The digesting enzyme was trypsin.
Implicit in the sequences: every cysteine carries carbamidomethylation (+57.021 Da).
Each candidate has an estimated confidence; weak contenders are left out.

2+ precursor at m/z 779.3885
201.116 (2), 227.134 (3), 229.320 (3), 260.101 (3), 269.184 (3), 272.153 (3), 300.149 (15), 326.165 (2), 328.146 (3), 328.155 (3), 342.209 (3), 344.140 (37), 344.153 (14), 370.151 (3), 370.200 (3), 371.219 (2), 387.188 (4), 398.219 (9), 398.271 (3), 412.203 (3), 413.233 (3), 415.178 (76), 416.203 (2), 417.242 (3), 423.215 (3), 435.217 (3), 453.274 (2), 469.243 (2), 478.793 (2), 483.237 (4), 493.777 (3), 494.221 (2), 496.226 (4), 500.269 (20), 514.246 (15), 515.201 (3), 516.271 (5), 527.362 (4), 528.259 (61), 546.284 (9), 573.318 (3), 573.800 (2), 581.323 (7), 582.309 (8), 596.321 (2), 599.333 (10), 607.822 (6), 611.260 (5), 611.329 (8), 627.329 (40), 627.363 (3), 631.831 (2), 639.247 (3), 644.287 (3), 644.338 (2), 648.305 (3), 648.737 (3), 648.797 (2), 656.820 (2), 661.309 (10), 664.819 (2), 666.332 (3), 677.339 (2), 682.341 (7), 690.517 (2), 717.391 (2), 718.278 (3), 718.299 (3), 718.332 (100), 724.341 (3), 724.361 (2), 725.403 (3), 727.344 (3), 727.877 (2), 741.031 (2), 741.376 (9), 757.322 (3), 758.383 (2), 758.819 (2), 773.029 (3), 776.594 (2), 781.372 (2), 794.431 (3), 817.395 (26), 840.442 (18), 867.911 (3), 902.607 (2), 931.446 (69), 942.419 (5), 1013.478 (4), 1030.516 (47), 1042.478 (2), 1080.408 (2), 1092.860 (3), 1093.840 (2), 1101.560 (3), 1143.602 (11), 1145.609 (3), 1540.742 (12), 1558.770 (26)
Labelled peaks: 417.242 is y3+; 546.284 is y4+; 661.309 is y5+; 718.332 is y6+; 817.395 is y7+; 931.446 is y8+; 1030.516 is y9+; 1143.602 is y10+; 607.822 is y11++; 344.140 is b3+; 415.178 is b4+; 528.259 is b5+; 627.329 is b6+; 741.376 is b7+; 840.442 is b8+; 644.287 is y5-NH3+; 1013.478 is y9-NH3+; 656.820 is y12-NH3++; 724.361 is b7-NH3+; 500.269 is a5+; 599.333 is a6+; 413.233 is int IDAL
Candidate: DIDALVNVGDELER, very high
Formula: C65H108N18O26
Error: -3.7 ppm
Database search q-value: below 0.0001
Precursor neutral mass: 1556.762 Da
Order taken from the database: D1-D3, L12-R14